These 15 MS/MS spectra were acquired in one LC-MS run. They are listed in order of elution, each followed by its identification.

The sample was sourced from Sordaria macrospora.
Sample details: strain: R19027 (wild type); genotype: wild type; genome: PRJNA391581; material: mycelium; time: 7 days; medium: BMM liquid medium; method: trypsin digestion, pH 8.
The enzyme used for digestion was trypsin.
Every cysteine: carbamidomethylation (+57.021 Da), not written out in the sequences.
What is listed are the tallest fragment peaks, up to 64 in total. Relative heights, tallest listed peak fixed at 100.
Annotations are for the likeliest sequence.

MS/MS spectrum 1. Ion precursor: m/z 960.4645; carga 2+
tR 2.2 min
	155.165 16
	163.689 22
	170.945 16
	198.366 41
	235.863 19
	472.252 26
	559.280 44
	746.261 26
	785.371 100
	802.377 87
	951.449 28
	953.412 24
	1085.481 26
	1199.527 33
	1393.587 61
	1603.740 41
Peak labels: y4 472.252, y5 559.280, y7 785.371, y15 2+ 802.377, parent-H2O 2+ 951.449, y10 1085.481, y11 1199.527, y13 1393.587, y15 1603.740
Potential peptides:
1. TSKPIGHNNGEPESPAER | very likely
Bonds covered: 7 of 17
Protein match: Acid phosphatase-like protein (SMACR_00998, A0A8S8ZP76)

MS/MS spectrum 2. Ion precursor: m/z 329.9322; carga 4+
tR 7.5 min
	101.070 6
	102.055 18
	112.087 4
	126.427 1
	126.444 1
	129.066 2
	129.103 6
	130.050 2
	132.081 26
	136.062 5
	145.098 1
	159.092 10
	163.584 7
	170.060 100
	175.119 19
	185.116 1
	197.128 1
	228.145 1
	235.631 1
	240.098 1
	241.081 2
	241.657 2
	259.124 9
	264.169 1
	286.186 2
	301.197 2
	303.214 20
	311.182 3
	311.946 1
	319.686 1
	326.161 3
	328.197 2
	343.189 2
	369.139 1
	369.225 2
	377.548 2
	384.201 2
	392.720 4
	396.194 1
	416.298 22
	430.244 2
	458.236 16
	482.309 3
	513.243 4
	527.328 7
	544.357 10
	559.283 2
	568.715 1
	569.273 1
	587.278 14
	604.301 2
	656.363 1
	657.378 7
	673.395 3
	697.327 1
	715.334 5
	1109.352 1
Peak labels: immonium Q 101.070, immonium E 102.055, immonium R-NH3 112.087, immonium W 159.092, b2-NH3 2+ 163.584, y1 175.119, y4-NH3 2+ 264.169, y2-NH3 286.186, y2 303.214, b2-NH3 326.161, y5-H2O 2+ 328.197, b2 343.189, y9 3+ 377.548, y6-H2O 2+ 392.720, y3 416.298, int(RATE) 458.236, y4-NH3 527.328, y4 544.357, y5 673.395
Potential peptides:
1. WRATEEQIKR | near certain
Bonds covered: 7 of 9
Protein match: J domain-containing protein (SMACR_01211, A0A8S8ZQ27)

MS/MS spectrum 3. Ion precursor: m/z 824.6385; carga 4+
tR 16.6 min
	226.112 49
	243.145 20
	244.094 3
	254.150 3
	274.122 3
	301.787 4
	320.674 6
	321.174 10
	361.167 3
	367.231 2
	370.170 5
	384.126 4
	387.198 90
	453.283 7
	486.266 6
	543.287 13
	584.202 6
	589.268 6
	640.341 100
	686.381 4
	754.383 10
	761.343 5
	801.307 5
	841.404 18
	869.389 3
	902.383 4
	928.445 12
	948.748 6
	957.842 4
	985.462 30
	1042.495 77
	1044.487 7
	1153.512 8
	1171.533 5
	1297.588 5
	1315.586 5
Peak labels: b2 243.145, int(PGV) 254.150, y6 2+ 320.674, y3-NH3 370.170, y3 387.198, b4 453.283, y4 486.266, y5 543.287, y6 640.341, y7 754.383, y9 928.445, y10 985.462, y11 1042.495, y12-NH3 1153.512
Potential peptides:
1. NKPLPPNNAAHGDHGNSM[Oxidation]LGSQGGSSNPGVPDR | very likely
Bonds covered: 10 of 32
Protein match: Serine/threonine-protein phosphatase 2A 56 kDa regulatory subunit (SMACR_02633, A0A8S9A3A6)

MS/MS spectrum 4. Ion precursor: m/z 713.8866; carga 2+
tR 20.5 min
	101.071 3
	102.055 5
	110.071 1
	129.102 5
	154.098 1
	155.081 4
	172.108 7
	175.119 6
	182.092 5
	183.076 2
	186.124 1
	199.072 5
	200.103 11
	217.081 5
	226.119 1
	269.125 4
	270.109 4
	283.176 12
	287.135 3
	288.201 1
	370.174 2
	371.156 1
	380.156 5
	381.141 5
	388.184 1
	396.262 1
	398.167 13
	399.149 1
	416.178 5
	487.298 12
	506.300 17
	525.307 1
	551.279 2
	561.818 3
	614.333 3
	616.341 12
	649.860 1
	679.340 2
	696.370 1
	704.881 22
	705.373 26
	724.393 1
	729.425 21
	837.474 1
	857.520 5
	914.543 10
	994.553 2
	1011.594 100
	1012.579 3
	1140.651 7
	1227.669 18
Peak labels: a1 101.071, immonium E 102.055, int(PG) 155.081, a2 172.108, y1 175.119, b2-H2O 182.092, b2-NH3 183.076, int(GK) 186.124, int(SE-H2O) 199.072, b2 200.103, int(SE) 217.081, b3-H2O 269.125, b3-NH3 270.109, int(PGK) 283.176, b3 287.135, y2 288.201, int(SEPG) 371.156, a4 388.184, int(PGKL) 396.262, b4-H2O 398.167, b4-NH3 399.149, b4 416.178, y4 487.298, y9 2+ 506.300, y10-H2O 2+ 561.818, y11 2+ 614.333, y5 616.341, y12 2+ 649.860, parent-H2O 2+ 704.881, parent-NH3 2+ 705.373, y6 729.425, y7 857.520, y8 914.543, y9 1011.594, y11 1227.669
Potential peptides:
1. QASEPGKLEAQLR | near certain
Bonds covered: 11 of 12
Protein match: GATA-type domain-containing protein (SMACR_09133, A0A8S8ZCD0)

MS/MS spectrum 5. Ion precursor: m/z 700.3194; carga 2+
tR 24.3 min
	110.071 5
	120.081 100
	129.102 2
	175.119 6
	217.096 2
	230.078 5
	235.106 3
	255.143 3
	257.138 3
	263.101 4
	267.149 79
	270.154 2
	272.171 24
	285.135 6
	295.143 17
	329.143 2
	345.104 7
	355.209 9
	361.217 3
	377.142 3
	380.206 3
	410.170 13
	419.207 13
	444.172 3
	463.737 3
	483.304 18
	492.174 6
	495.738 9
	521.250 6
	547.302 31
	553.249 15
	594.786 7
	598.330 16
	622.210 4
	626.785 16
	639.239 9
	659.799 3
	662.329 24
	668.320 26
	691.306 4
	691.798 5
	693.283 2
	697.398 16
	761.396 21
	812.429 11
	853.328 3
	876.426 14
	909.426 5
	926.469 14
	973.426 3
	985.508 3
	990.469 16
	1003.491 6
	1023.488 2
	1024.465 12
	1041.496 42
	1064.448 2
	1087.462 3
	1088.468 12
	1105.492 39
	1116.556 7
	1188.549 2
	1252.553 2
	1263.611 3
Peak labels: immonium F 120.081, y1 175.119, int(DN) 230.078, int(FD-CO) 235.106, y2-NH3 255.143, int(FD) 263.101, a2 267.149, y2 272.171, b2 295.143, int(NDV) 329.143, int(DND) 345.104, y3-CH4SO 355.209, int(FDN) 377.142, b3 410.170, y3 419.207, int(DNDV) 444.172, y8-CH4SO 2+ 463.737, y4-CH4SO 483.304, int(FDND) 492.174, y8 2+ 495.738, y9-CH4SO 2+ 521.250, y4 547.302, y9 2+ 553.249, y10-CH4SO 2+ 594.786, y5-CH4SO 598.330, b5-NH3 622.210, y10 2+ 626.785, b5 639.239, y5 662.329, parent-CH4SO 2+ 668.320, parent-H2O 2+ 691.306, parent-NH3 2+ 691.798, y6-CH4SO 697.398, y6 761.396, y7-CH4SO 812.429, b7 853.328, y7 876.426, y8-CH4SO 926.469, y8 990.469, y9-CH4SO 1041.496, y9-NH3 1088.468, y9 1105.492, y10 1252.553
Potential peptides:
1. FFDNDVDKM[Oxidation]PR | near certain
Bonds covered: 10 of 10
Protein match: glucosamine-6-phosphate deaminase (SMACR_03835, A0A8S8ZHP8)

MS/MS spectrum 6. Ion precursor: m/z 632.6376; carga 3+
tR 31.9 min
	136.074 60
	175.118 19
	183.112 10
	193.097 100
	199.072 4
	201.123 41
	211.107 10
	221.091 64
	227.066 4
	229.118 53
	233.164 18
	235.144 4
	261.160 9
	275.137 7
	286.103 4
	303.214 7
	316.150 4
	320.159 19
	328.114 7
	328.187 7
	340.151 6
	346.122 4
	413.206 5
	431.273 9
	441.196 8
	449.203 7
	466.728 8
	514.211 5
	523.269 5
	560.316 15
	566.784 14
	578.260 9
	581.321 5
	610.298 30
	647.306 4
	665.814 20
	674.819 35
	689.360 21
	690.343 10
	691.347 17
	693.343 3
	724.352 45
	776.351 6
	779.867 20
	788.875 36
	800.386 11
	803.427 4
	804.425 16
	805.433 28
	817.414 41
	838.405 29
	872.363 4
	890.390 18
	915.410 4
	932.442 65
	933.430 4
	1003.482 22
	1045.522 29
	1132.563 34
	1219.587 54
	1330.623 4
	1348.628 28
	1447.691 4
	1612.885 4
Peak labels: immonium Y 136.074, y1 175.118, int(SL-H2O) 183.112, a2 193.097, int(SL) 201.123, int(VE-H2O) 211.107, b2 221.091, int(VE) 229.118, y2 303.214, int(VES) 316.150, b3 320.159, int(VEV) 328.187, y3 431.273, b4 449.203, y7 2+ 466.728, y8 2+ 523.269, y4 560.316, y9 2+ 566.784, y10 2+ 610.298, y11-H2O 2+ 665.814, y11 2+ 674.819, y5 689.360, y12 2+ 724.352, y13-H2O 2+ 779.867, y13 2+ 788.875, y6-NH3 800.386, y6 817.414, y14 2+ 838.405, y7-NH3 915.410, y7 932.442, y8 1045.522, y9 1132.563, y10 1219.587, y11-H2O 1330.623, y11 1348.628, y12 1447.691
Potential peptides:
1. GYVEVESSLDQEEQKR | near certain
Bonds covered: 14 of 15
Protein match: Protein BCP1 (SMACR_04793, A0A8S9A6D5)

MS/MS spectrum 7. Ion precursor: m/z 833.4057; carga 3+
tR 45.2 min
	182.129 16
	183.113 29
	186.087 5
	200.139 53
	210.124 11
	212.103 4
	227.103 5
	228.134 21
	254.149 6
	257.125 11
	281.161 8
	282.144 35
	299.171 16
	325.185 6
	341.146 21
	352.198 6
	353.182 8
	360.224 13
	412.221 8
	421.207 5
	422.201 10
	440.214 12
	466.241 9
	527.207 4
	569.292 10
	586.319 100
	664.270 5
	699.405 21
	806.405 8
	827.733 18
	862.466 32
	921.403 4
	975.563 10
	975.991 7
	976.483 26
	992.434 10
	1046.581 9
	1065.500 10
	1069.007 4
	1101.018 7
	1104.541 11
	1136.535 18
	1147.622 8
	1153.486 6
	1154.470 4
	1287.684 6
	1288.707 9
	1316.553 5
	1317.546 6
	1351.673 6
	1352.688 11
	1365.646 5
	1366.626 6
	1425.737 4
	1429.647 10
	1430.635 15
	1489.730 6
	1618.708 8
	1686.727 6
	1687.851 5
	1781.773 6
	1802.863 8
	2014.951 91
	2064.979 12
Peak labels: int(AN) 186.087, a2 200.139, b2-H2O 210.124, int(NP) 212.103, int(PE) 227.103, b2 228.134, int(AAN) 257.125, b3-H2O 281.161, b3-NH3 282.144, b3 299.171, int(PEN) 341.146, b4-H2O 352.198, b4-NH3 353.182, y3 360.224, int(PENV) 440.214, b5-H2O 466.241, int(PDDQA) 527.207, y5-NH3 569.292, y5 586.319, int(PDDQAH) 664.270, y6 699.405, parent-NH3 3+ 827.733, y7 862.466, b9-H2O 921.403, y8 975.563, b10-H2O 992.434, y9 1046.581, y10 1147.622, y12-CH4SO 1287.684, y12 1351.673, b16-H2O 1618.708, y15 1687.851, b17-H2O 1781.773, y16 1802.863, y18 2014.951
Potential peptides:
1. QVAANPDDQAHGM[Oxidation]TAIYLPENVK | near certain
Bonds covered: 13 of 22
Protein match: alanine--glyoxylate transaminase (SMACR_02504, A0A8S8ZFM6)

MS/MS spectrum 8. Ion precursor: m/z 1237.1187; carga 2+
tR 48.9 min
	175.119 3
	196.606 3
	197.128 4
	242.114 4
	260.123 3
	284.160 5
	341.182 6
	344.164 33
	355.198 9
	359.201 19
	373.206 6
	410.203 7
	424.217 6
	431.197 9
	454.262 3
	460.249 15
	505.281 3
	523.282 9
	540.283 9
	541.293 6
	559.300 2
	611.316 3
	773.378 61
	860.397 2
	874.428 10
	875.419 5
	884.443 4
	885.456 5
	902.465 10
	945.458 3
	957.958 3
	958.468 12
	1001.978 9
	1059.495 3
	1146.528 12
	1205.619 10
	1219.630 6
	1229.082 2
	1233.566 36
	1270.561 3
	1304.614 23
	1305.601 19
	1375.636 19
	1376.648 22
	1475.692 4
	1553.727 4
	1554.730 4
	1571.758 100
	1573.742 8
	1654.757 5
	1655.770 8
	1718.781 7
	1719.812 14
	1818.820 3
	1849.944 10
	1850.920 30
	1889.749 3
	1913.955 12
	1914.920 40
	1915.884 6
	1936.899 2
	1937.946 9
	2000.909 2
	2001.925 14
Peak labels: y1 175.119, int(PV) 197.128, int(SAT-H2O) 242.114, int(SAT) 260.123, int(SPV) 284.160, b4-H2O 341.182, int(PVM[Oxidation]) 344.164, y3 359.201, int(SATL) 373.206, b5-H2O 454.262, y4 460.249, int(PVM[Oxidation]PV) 540.283, b6-H2O 541.293, b6 559.300, int(PVM[Oxidation]PVA) 611.316, y7 773.378, y8 874.428, b9-H2O 884.443, b9 902.465, y9 945.458, y19 2+ 957.958, y10 1059.495, y11 1146.528, y12 1233.566, y13 1304.614, y14 1375.636, y14 iso1 1376.648, y16-H2O 1553.727, y16-NH3 1554.730, y16 1571.758, y17 1718.781, y19-CH4SO 1850.920, y19 1914.920, y20-CH4SO 1937.946, y20 2001.925
Potential peptides:
1. VSATLSPVM[Oxidation]PVAASSNATPSETPSR | near certain
Bonds covered: 15 of 24
Protein match: BTB domain-containing protein (SMACR_07310, A0A8S8ZHR1)

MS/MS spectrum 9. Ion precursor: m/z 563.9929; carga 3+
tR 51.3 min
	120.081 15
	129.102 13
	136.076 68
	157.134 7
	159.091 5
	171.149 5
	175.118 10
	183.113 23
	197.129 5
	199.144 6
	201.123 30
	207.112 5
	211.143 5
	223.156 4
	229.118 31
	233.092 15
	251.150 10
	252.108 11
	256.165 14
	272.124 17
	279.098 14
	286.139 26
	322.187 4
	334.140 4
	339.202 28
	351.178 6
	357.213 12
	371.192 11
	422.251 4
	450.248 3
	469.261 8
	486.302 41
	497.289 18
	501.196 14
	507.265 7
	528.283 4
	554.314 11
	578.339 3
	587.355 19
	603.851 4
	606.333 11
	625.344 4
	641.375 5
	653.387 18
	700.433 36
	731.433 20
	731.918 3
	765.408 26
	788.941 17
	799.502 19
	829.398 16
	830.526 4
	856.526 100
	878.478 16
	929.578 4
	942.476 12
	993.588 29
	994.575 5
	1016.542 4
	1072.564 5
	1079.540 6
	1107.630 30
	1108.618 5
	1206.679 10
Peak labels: int(VV-CO) 171.149, y1 175.118, int(VV) 199.144, a2 201.123, int(PI) 211.143, b2 229.118, int(NH) 252.108, int(GVV) 256.165, int(DGV) 272.124, b3 286.139, int(VNH) 351.178, int(DGVV) 371.192, int(VVNH) 450.248, y4 486.302, y9 2+ 497.289, y10 2+ 554.314, y5 587.355, y11 2+ 603.851, y12 2+ 653.387, y6 700.433, y14 2+ 731.433, y15 2+ 788.941, y7 799.502, y8 856.526, y9 993.588, y10 1107.630, y11 1206.679
Potential peptides:
1. LDGVVVNHGVLTPITR | near certain
Bonds covered: 13 of 15
Protein match: Uncharacterized protein (SMACR_05462, A0A8S8ZMA1)

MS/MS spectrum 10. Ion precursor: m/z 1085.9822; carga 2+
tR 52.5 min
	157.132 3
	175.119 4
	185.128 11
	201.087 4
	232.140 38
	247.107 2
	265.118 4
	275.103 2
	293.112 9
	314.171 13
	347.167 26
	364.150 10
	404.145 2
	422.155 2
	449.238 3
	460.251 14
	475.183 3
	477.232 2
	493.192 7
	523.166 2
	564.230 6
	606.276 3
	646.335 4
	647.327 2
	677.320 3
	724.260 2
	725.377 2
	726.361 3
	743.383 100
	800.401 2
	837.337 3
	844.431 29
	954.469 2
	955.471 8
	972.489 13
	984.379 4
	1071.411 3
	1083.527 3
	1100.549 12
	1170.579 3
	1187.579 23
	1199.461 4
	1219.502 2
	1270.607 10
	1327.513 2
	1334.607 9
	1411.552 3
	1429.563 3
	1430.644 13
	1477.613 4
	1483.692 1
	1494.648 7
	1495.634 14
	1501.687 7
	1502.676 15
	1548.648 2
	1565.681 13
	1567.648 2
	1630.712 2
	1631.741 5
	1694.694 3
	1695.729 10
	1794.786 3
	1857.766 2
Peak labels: a2 157.132, y1 175.119, b2 185.128, int(AE) 201.087, y2 232.140, int(EY-CO) 265.118, int(EY-H2O) 275.103, int(EY) 293.112, b3 314.171, y3 347.167, int(AEY) 364.150, int(EYE-H2O) 404.145, int(EYE) 422.155, a4 449.238, y4 460.251, b4 477.232, int(AEYE) 493.192, int(CM[Oxidation]SQ) 523.166, b5 606.276, y5 646.335, y6-H2O 725.377, y6-NH3 726.361, y6 743.383, b7 837.337, y7 844.431, y8-H2O 954.469, y8-NH3 955.471, y8 972.489, b8 984.379, b9 1071.411, y9-NH3 1083.527, y9 1100.549, y10 1187.579, b10 1199.461, y11 1334.607, b12-NH3 1411.552, y12-CH4SO 1430.644, y12-NH3 1477.613, y12 1494.648, y13-CH4SO 1501.687, y13-NH3 1548.648, y13 1565.681
Potential peptides:
1. IAEYEACM[Oxidation]SQQTPWLDGR | near certain
Bonds covered: 16 of 17
Protein match: 3-isopropylmalate dehydratase (SMACR_01760, A0A8S8ZY95)

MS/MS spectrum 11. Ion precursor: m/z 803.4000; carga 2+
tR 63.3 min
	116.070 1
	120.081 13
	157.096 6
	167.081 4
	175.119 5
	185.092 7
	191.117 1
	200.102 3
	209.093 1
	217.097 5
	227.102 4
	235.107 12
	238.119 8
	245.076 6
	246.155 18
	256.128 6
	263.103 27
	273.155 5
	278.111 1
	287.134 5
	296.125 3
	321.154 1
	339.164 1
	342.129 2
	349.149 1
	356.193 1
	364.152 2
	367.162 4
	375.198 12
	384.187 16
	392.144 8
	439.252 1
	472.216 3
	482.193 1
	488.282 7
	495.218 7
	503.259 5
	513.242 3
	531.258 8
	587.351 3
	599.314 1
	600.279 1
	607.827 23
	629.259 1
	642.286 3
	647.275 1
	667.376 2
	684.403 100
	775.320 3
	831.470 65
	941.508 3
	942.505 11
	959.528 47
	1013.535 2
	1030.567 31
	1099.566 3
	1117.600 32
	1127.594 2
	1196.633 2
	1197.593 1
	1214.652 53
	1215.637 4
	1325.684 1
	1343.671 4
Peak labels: immonium F 120.081, int(PS-CO) 157.096, int(PS-H2O) 167.081, y1 175.119, int(PS) 185.092, int(AQ) 200.102, int(EP-H2O) 209.093, int(EP) 227.102, a2 235.107, int(PSA-H2O) 238.119, int(DE) 245.076, y2 246.155, int(PSA) 256.128, b2 263.103, int(SAQ) 287.134, int(DEP) 342.129, a3 364.152, y3 375.198, int(PSAQ) 384.187, b3 392.144, int(PVIE) 439.252, y4 488.282, int(PSAQF) 531.258, y5 587.351, y11-NH3 2+ 599.314, y11 2+ 607.827, b6-H2O 629.259, y6-NH3 667.376, y6 684.403, b7 775.320, y7 831.470, y8-NH3 942.505, y8 959.528, y9-NH3 1013.535, y9 1030.567, y10 1117.600, y11-H2O 1196.633, y11 1214.652, y12-H2O 1325.684
Potential peptides:
1. FDEPSAQFPVIEAR | near certain
Bonds covered: 12 of 13
Protein match: Uncharacterized protein (SMACR_07974, A0A8S8ZUF5)

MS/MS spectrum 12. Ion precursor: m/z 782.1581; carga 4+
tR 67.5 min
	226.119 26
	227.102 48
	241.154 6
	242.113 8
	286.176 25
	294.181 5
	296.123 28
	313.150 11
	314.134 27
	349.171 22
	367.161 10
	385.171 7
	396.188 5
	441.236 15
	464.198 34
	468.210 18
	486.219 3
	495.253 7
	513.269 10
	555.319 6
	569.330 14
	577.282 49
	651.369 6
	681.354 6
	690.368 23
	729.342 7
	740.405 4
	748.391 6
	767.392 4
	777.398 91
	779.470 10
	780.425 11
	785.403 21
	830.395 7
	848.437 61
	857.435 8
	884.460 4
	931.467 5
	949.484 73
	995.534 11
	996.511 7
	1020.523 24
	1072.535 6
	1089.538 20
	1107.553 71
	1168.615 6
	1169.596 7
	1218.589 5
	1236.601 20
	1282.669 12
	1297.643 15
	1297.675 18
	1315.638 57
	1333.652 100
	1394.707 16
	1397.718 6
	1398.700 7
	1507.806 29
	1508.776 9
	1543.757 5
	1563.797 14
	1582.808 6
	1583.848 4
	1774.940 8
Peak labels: int(PQ) 226.119, int(EP) 227.102, b3 286.176, int(PES-H2O) 296.123, int(PQS) 313.150, int(PES) 314.134, y3 349.171, int(PESA) 385.171, int(PTLE) 441.236, y4 464.198, int(PESAT) 486.219, int(PQSTV) 513.269, y5 577.282, int(PTLEPL) 651.369, b7-H2O 681.354, y6 690.368, y7 777.398, b8-H2O 780.425, y8 848.437, y17-H2O 2+ 884.460, y9-H2O 931.467, y9 949.484, y10 1020.523, y11-H2O 1089.538, y11 1107.553, y12-H2O 1218.589, y12 1236.601, y13-H2O 1315.638, y13 1333.652
Potential peptides:
1. ALTPQSTVSEKPTLEPLPESATASILDSDK | very likely
Bonds covered: 12 of 29
Protein match: UDP-N-acetylglucosamine diphosphorylase (SMACR_12608, A0A8S9A7S6)

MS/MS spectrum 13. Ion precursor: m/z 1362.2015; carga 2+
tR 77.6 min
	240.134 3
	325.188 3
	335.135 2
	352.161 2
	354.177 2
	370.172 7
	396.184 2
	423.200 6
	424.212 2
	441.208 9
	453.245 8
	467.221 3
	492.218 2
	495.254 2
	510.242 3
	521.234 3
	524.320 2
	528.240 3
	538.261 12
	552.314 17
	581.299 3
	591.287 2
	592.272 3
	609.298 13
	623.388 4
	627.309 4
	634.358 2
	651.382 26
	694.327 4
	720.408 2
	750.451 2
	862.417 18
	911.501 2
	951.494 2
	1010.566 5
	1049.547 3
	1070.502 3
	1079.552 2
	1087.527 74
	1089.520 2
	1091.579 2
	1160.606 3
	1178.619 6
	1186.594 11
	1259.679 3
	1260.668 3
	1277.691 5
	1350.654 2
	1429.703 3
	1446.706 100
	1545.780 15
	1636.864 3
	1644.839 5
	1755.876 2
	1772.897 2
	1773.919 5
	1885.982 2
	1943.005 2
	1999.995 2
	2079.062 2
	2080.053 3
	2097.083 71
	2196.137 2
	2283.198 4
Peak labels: int(PAA) 240.134, int(VPQ) 325.188, b5-H2O 352.161, int(QPAG) 354.177, b5 370.172, b6-H2O 423.200, b6 441.208, int(PGGLQ) 453.245, b7 528.240, int(PGGLQV) 552.314, b8-H2O 609.298, b8 627.309, y7 694.327, y9 862.417, b12 951.494, y11-NH3 1070.502, b13 1079.552, y11 1087.527, b14-H2O 1160.606, b14 1178.619, y12 1186.594, b15-H2O 1259.679, b15-NH3 1260.668, b15 1277.691, y14-NH3 1429.703, y14 1446.706, y15 1545.780, b18 1636.864, y16 1644.839, y17-NH3 1755.876, y17 1772.897, y18 1885.982, y19 1943.005, y21-H2O 2079.062, y21-NH3 2080.053, y21 2097.083, y22 2196.137, y23 2283.198
Potential peptides:
1. SGGPAASVPGGLQVVPYVPQPAGGSFGNR | near certain
Bonds covered: 14 of 28
Protein match: K Homology domain-containing protein (SMACR_04885, A0A8S8ZYY1)

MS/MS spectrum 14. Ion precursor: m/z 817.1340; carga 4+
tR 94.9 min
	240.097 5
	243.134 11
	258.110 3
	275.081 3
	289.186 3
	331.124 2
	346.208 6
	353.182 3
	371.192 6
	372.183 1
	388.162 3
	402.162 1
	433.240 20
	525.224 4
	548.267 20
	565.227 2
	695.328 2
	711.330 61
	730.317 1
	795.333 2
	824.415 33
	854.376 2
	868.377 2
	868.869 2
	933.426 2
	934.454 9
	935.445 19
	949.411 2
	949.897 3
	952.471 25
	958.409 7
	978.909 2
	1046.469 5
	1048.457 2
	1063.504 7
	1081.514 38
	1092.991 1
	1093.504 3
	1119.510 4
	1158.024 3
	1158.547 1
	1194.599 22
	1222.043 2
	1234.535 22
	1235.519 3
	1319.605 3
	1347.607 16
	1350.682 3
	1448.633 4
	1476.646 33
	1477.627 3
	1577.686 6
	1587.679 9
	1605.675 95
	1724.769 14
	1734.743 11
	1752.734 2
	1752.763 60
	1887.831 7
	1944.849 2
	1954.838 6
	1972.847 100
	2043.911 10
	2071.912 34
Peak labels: int(EQ-H2O) 240.097, int(LE) 243.134, int(EQ) 258.110, b2 275.081, y3 289.186, int(DSGA) 331.124, y4 346.208, int(LEQ-H2O) 353.182, int(LEQ) 371.192, b3 388.162, y5 433.240, b4 525.224, y6 548.267, b6 695.328, y7 711.330, b13-NH3 2+ 730.317, y8 824.415, b15-NH3 2+ 868.377, b8 933.426, y9-H2O 934.454, y9-NH3 935.445, b16-H2O 2+ 949.411, b16-NH3 2+ 949.897, y9 952.471, b16 2+ 958.409, b9 1048.457, y10-H2O 1063.504, y10 1081.514, b19 2+ 1092.991, b10 1119.510, y11 1194.599, b11 1234.535, a12 1319.605, b12 1347.607, y13 1350.682, b13 1476.646, b14-H2O 1587.679, a15 1724.769, b15-H2O 1734.743, b15 1752.763, a17 1944.849, b17-H2O 1954.838, b17 1972.847, a18 2043.911, b18 2071.912
Potential peptides:
1. NCLHGLTHDADLEEFYGVLEQLYDSGAAK | near certain
Bonds covered: 22 of 28
Protein match: Calpain catalytic domain-containing protein (SMACR_04079, A0A8S8ZMG9)

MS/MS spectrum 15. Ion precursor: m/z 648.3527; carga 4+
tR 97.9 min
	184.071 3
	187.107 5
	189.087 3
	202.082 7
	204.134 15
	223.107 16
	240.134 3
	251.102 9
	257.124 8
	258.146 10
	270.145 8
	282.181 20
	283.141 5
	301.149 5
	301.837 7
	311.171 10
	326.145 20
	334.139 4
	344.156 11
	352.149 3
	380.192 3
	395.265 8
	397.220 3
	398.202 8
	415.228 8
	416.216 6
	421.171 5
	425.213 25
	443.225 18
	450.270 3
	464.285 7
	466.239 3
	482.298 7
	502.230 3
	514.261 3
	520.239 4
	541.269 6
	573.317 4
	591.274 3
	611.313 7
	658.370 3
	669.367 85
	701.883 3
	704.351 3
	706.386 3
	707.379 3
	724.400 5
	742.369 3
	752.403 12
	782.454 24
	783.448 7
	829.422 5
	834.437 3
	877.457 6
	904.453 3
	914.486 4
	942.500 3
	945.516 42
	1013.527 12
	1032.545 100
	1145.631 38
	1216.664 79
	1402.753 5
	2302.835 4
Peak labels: int(NS-H2O) 184.071, y2-NH3 187.107, int(TS) 189.087, int(NS) 202.082, y2 204.134, int(SY-CO) 223.107, int(SVA-H2O) 240.134, int(SY) 251.102, b3 257.124, int(SVA) 258.146, int(PAI) 282.181, y3-H2O 301.149, b4-H2O 326.145, int(SYT-H2O) 334.139, b4 344.156, int(SYT) 352.149, int(PAIL) 395.265, y4-H2O 398.202, a5 415.228, y4 416.216, b5-H2O 425.213, b5 443.225, int(PRPD) 466.239, int(PAILS) 482.298, y10 2+ 573.317, b7 611.313, y12 2+ 658.370, y6 669.367, y13 2+ 701.883, b8-H2O 706.386, b8-NH3 707.379, b8 724.400, y14 2+ 752.403, y7 782.454, y16 2+ 877.457, y8 945.516, y9 1032.545, y10 1145.631, y11 1216.664, y13 1402.753
Potential peptides:
1. AANSVPAILSYTSVALSYLPRPDGK | near certain
Bonds covered: 17 of 24
Protein match: Carboxylic ester hydrolase (SMACR_05717, A0A8S8ZU46)